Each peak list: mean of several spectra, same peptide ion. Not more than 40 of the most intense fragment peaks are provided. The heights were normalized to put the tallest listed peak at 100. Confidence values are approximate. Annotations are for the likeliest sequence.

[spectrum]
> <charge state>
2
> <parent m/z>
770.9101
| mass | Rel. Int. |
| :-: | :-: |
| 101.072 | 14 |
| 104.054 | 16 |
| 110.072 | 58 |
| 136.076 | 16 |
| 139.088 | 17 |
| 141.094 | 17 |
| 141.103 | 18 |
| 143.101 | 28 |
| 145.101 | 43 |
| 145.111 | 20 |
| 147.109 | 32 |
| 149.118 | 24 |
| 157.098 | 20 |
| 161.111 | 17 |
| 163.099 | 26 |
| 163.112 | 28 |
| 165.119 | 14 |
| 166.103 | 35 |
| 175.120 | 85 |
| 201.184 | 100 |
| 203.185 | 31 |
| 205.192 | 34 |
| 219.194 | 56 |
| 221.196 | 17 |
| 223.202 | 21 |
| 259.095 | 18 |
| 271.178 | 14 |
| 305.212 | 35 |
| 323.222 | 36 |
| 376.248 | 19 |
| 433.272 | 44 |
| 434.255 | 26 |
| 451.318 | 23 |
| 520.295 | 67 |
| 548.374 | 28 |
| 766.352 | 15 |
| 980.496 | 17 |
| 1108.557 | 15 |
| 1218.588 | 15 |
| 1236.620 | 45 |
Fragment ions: y1 +R 175.120; y4 +TMI 520.295; y8 980.496; y9 +Q 1108.557; b1 +[iTRAQ8plex]-Q 433.272; y2-NH3 271.178; Q immonium 101.072; M immonium 104.054; tag ion 305.212
Peptide candidates:
  [iTRAQ8plex]-QQTIMDTMIR (confidence 99%)
Modifications: an iTRAQ 8-plex tag on the N-terminus
Formula: C57[13C]7H113N18[15N]O20S2
Explained intensity: 25%
Cleavages seen: 4 of 9
Organism: Escherichia coli
Order not fixed by the main ion series: T3-D6, T7-I9

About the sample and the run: Sample: Escherichia coli. MS2 fragmentation method: HCD.